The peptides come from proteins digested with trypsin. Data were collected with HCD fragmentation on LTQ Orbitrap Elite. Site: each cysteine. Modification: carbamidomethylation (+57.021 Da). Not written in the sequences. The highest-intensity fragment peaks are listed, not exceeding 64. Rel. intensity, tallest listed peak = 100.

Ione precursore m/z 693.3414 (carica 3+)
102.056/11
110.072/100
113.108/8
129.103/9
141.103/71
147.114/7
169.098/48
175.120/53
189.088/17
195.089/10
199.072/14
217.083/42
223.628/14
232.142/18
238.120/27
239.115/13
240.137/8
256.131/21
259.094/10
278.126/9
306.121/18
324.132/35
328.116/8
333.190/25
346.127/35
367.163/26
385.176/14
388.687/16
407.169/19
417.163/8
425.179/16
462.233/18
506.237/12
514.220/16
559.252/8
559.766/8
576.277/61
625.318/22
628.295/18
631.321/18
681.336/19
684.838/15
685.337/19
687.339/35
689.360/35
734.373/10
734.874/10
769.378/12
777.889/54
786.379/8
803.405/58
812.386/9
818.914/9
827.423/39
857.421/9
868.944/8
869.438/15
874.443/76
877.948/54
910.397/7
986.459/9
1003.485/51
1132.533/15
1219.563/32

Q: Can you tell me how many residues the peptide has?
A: Number of residues: 19.

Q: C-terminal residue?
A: Arginine (R)

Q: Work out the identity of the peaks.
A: 175.12 (y1 +R), 223.63 (y3(2+) +RD), 388.69 (y6(2+) +NTD), 559.77 (y10(2+)), 628.30 (y11(2+) +H), 684.84 (y12(2+) +L), 734.37 (y13(2+) +V), 777.89 (y14(2+) +S), 827.42 (y15(2+) +V), 877.95 (y16(2+) +T), 631.32 (y17(3+) +H), 324.13 (b3 +EGH), 425.18 (b4 +T), 769.38 (y14-NH3(2+)), 818.91 (y15-NH3(2+)), 868.94 (y16-H2O(2+)), 869.44 (y16-NH3(2+)), 306.12 (b3-H2O), 407.17 (b4-H2O), 506.24 (b5-H2O), 102.06 (a1), 687.34 (prec-H2O(3+)), 110.07 (imm(H)), 685.34 (y12(2+) M+1), 734.87 (y13(2+) M+1)

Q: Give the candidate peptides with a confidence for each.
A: EGHTVSVLHGGLDNTDRDR [near certain]